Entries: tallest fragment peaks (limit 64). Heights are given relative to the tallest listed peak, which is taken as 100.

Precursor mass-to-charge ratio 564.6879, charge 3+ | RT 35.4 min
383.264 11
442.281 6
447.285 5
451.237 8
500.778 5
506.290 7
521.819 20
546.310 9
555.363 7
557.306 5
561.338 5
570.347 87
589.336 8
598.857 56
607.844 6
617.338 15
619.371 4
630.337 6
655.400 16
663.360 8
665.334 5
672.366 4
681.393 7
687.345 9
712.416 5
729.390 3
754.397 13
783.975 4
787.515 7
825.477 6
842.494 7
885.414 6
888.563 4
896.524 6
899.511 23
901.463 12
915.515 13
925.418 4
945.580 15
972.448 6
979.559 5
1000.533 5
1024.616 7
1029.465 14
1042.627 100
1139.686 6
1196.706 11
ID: GVLLIGPPGTGK[Carbamidomethyl]TLLAK 35%
Explained peaks: 787.52 [y7] | 888.56 [y8] | 945.58 [y9] | 1042.63 [y10] | 521.82 [y10 2+] | 1139.69 [y11] | 570.35 [y11 2+] | 1196.71 [y12] | 598.86 [y12 2+] | 655.40 [y13 2+] | 383.26 [b4] | 1024.62 [y10-H2O] | 561.34 [y11-H2O 2+]

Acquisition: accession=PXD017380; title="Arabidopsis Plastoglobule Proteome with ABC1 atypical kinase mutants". In terms of species, the sample is from Arabidopsis thaliana. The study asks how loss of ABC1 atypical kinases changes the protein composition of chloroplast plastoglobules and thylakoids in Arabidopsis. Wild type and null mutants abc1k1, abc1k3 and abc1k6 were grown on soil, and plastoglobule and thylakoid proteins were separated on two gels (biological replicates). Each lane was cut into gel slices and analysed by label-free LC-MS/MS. Recorded for this sample: strain: Col-0; time: 2.5 weeks growth; medium: soil, 16 hour photoperiod. The peptides result from digestion with trypsin. The data come from Q Exactive.